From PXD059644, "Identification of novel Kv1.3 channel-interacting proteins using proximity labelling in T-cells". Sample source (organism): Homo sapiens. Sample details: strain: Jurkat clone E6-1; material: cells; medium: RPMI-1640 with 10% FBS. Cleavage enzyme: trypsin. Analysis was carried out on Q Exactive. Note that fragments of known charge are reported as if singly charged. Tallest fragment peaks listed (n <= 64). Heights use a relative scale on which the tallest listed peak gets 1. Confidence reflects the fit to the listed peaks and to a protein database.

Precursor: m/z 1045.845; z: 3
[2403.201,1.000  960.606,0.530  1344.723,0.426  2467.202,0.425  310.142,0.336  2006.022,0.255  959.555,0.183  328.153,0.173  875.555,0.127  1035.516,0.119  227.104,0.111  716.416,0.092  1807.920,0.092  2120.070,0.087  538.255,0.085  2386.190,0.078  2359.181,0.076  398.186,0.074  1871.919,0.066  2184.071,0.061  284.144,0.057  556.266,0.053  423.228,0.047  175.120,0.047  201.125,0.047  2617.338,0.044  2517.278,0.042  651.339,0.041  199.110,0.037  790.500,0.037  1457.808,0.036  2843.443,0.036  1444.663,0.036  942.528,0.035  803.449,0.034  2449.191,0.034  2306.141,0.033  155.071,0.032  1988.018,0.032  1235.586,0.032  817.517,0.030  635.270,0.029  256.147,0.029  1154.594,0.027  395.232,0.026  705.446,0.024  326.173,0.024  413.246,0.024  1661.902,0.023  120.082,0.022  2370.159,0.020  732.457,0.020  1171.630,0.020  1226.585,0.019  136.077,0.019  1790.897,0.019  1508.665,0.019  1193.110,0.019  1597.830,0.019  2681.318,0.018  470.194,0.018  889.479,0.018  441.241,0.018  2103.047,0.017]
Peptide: DLPETIPWNPTPSM(ox)GGPGTPDSRPPFLSR
Est. probability: 0.85
Close rivals: none of these (0.15)
Modifications: oxidation on M14 | Elemental formula: C139H211N37O44S | Calculated monoisotopic mass: 3134.5131 Da | Intensity explained: 62% | Cleavages seen: 12 of 28 | Protein match: Serine/threonine-protein kinase N1 (PKN1, Q16512) | Location: 335-363 | Order not fixed by the main ion series: D1-P3, P10-T11, P12-T19, P20-D21, S22-R23, P24-S28
Peak labels:
| m/z | ion |
|---|---|
| 175.12 | y1 +R |
| 716.42 | y6 |
| 959.56 | y8 +SR |
| 1171.63 | y10 +PD |
| 1871.92 | y18 |
| 1035.52 | y20^2+ +PT |
| 2184.07 | y21 +N |
| 2370.16 | y22 +W |
| 2467.20 | y23 +P |
| 2681.32 | y25 +TI |
| 326.17 | b3 +DLP |
| 556.27 | b5 +ET |
| 942.53 | y8-NH3 |
| 1154.59 | y10-NH3 |
| 1807.92 | y18-CH4SO |
| 2006.02 | y20-CH4SO |
| 2120.07 | y21-CH4SO |
| 2306.14 | y22-CH4SO |
| 2403.20 | y23-CH4SO |
| 2449.19 | y23-H2O |
| 2617.34 | y25-CH4SO |
| 2843.44 | y27-CH4SO |
| 538.26 | b5-H2O |
| 651.34 | b6-H2O |
| 201.13 | a2 |
| 310.14 | internal PET-H2O |
| 328.15 | internal PET |
| 398.19 | internal PWN |
| 441.24 | internal LPET |
| 120.08 | imm(F) |